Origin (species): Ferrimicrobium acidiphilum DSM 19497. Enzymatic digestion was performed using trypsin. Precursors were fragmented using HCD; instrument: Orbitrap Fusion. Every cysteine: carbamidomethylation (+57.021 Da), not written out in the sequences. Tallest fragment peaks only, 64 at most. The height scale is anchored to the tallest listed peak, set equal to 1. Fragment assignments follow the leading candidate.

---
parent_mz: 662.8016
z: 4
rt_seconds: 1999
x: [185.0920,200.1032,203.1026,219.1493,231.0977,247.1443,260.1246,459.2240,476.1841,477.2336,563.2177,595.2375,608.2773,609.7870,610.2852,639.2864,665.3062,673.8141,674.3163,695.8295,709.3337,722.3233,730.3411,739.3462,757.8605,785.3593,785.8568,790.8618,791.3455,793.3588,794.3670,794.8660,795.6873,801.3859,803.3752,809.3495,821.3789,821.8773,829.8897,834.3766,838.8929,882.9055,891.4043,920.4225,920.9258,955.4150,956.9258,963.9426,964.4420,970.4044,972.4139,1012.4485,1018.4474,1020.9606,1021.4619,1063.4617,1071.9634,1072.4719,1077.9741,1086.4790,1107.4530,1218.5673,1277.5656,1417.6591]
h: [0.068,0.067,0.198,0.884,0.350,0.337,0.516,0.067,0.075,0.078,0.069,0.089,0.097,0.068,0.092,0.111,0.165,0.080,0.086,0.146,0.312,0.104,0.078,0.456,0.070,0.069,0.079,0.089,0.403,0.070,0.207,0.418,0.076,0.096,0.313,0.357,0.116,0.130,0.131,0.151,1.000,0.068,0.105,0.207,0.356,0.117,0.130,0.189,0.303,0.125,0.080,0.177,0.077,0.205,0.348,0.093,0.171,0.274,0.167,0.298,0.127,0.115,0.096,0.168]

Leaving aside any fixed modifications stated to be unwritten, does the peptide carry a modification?
No.

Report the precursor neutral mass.
Neutral mass: 2647.177 Da; formula: (m/z − 1.00728) × 4.

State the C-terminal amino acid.
G = glycine.

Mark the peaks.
[(260.1246, "y3"), (595.2375, "y6"), (970.4044, "y9"), (1107.4530, "y10"), (1277.5656, "y12"), (639.2864, "y12^2+"), (695.8295, "y13^2+"), (739.3462, "y14^2+"), (803.3752, "y15^2+"), (838.8929, "y16^2+"), (920.4225, "y17^2+"), (963.9426, "y18^2+"), (1020.9606, "y19^2+"), (1086.4790, "y20^2+"), (834.3766, "y23^3+"), (247.1443, "b2"), (477.2336, "b4"), (608.2773, "b5"), (722.3233, "b6"), (809.3495, "b7"), (972.4139, "b8"), (730.3411, "y14-H2O^2+"), (794.3670, "y15-H2O^2+"), (794.8660, "y15-NH3^2+"), (829.8897, "y16-H2O^2+"), (1012.4485, "y19-NH3^2+"), (1077.9741, "y20-NH3^2+"), (459.2240, "b4-H2O"), (791.3455, "b7-H2O"), (219.1493, "a2"), (185.0920, "PS internal"), (200.1032, "AQ internal"), (203.1026, "TE-CO internal"), (231.0977, "TE internal"), (476.1841, "TEMN internal"), (920.9258, "y17^2+ M+1"), (964.4420, "y18^2+ M+1"), (1021.4619, "y19^2+ M+1")]

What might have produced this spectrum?
FVTEMNSYAQSLGLHHTHYGDPSG
Match probability: 99%

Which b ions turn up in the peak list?
b2, b4, b5, b6, b7 and b8.

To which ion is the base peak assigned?
m/z 838.8929 = y16^2+; the last 16 residues (AQSLGLHHTHYGDPSG), charge 2+.

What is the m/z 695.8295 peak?
The peak at m/z 695.8295 is y13^2+: the last 13 residues (LGLHHTHYGDPSG), charge 2+.